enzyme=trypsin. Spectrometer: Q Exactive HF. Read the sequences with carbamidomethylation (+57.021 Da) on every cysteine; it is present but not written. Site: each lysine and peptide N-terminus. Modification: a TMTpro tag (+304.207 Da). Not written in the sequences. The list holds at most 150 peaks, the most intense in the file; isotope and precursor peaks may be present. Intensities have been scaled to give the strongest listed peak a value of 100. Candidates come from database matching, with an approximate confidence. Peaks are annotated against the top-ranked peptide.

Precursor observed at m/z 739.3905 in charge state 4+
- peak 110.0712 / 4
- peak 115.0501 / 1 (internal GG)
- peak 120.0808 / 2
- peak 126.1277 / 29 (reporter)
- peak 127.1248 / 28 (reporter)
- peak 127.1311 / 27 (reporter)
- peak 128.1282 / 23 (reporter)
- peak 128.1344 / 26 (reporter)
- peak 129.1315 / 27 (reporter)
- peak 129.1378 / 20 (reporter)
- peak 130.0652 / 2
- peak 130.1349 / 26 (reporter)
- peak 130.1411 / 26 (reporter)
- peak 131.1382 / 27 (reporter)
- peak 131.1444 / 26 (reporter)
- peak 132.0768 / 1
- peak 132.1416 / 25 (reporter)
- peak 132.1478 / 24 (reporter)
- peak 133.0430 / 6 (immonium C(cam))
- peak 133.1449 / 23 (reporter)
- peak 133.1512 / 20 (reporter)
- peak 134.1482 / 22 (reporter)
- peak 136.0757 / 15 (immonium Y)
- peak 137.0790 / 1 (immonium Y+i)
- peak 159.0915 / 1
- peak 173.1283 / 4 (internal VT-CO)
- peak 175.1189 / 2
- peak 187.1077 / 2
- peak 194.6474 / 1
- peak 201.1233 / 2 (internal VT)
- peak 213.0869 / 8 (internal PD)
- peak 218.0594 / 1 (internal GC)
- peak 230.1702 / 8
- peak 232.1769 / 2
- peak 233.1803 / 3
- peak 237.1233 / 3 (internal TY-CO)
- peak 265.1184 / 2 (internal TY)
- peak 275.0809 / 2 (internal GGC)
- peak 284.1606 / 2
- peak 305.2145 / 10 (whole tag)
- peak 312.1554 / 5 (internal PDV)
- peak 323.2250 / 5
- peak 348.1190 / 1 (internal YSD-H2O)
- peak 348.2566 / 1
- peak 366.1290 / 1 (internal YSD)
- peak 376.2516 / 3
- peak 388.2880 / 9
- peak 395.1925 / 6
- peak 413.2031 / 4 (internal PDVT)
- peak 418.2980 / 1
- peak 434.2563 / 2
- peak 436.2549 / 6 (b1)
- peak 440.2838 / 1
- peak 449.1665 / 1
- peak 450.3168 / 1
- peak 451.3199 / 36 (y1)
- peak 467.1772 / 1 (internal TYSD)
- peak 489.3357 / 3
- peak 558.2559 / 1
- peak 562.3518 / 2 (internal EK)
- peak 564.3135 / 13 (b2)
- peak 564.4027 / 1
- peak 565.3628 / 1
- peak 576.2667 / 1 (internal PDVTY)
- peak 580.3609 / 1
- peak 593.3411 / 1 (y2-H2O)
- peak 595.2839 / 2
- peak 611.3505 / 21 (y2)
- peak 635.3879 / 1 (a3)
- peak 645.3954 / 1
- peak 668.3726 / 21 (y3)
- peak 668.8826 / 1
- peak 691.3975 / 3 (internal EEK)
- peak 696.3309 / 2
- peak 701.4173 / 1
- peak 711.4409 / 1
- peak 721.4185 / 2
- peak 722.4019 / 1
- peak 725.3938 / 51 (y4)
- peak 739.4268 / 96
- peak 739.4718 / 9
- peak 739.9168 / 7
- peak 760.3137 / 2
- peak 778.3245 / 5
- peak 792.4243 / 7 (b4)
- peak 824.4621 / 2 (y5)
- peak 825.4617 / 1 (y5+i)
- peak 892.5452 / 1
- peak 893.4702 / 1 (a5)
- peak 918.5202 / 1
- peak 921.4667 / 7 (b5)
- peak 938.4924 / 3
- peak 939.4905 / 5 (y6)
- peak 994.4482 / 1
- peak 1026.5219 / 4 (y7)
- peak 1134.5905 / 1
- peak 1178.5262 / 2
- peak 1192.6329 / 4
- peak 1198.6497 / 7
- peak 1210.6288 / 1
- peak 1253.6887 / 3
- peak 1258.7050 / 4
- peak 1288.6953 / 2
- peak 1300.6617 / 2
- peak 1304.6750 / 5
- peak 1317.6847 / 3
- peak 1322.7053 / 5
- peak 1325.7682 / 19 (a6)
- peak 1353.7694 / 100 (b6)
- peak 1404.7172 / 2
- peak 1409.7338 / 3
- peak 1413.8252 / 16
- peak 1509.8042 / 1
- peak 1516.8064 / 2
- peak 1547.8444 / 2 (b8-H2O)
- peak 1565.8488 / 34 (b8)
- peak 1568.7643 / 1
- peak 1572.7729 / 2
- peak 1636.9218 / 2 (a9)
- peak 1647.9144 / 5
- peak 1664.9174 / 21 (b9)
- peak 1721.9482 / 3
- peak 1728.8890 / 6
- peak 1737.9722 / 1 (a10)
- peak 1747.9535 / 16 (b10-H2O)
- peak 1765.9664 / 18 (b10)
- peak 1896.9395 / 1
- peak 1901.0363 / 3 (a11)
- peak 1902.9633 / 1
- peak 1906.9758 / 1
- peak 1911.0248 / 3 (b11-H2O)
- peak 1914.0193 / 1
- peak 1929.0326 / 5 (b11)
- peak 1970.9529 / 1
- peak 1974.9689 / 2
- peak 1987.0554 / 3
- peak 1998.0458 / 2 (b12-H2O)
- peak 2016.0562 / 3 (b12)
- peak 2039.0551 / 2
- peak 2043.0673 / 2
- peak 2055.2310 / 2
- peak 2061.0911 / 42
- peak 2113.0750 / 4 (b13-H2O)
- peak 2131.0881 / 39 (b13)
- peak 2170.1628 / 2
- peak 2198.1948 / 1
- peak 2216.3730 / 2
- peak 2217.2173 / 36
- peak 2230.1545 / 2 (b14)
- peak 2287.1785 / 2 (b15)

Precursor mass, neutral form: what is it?
Using (m/z − 1.00728) × 4, the mass is 2953.533 Da.

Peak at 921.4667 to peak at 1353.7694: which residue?
The distance between the peaks is 432.3027, which fits the residue mass of lysine (K) with a TMTpro tag, 432.3021.

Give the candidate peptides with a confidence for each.
MQVEEKPDVTYSDVGGCK
Conf.: 99%

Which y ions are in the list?
y1, y2, y3, y4, y5, y6 and y7.

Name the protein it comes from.
26S proteasome regulatory subunit 7 (Psmc2, Q63347), residues 164 to 181.

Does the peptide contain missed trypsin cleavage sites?
None were missed.